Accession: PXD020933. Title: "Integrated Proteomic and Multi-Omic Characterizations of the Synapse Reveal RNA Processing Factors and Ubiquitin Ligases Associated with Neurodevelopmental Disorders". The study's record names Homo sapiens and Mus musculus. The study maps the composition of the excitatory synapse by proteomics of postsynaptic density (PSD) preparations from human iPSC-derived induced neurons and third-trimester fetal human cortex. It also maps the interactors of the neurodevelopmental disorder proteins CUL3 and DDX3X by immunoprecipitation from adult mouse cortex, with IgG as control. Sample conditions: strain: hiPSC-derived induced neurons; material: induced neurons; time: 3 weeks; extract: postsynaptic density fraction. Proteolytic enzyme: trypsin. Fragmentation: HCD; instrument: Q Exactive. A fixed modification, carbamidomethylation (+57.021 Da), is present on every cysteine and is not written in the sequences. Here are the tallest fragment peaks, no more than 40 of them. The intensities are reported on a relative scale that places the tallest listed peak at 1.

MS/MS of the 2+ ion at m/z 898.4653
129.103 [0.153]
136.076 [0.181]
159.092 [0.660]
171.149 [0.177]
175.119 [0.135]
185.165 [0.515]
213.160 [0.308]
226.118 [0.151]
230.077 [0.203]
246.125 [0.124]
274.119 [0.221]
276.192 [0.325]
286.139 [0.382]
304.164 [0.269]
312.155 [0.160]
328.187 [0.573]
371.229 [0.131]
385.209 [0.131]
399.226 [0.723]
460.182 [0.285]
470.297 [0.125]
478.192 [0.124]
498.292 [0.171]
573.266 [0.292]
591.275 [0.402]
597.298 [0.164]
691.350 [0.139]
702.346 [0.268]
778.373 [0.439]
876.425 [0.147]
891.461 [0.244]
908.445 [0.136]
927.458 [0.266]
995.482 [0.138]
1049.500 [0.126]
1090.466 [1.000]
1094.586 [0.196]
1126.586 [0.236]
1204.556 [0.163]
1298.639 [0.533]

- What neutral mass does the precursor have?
  Applying (m/z − 1.00728) × 2 yields 1794.916 Da.

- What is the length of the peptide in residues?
  Number of residues: 17.

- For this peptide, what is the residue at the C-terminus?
  Residue: valine (V).

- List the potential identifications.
  LVDAVGDAKPQPVDSWV, confident

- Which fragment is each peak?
  304.16 (y2) | 702.35 (y6) | 927.46 (y8) | 1126.59 (y10) | 1298.64 (y12) | 213.16 (b2) | 328.19 (b3) | 399.23 (b4) | 498.29 (b5) | 1094.59 (b11) | 185.17 (a2) | 371.23 (a4) | 470.30 (a5) | 226.12 (int. PQ) | 246.13 (int. SW-CO) | 274.12 (int. SW) | 286.14 (int. VDA) | 312.16 (int. PVD) | 385.21 (int. VDAV) | 159.09 (imm W)

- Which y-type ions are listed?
  y2, y6, y8, y10 and y12.

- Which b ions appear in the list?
  b2, b3, b4, b5 and b11.

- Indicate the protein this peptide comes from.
  Splicing regulator ARVCF (ARVCF, O00192, Homo sapiens), residues 946 to 962.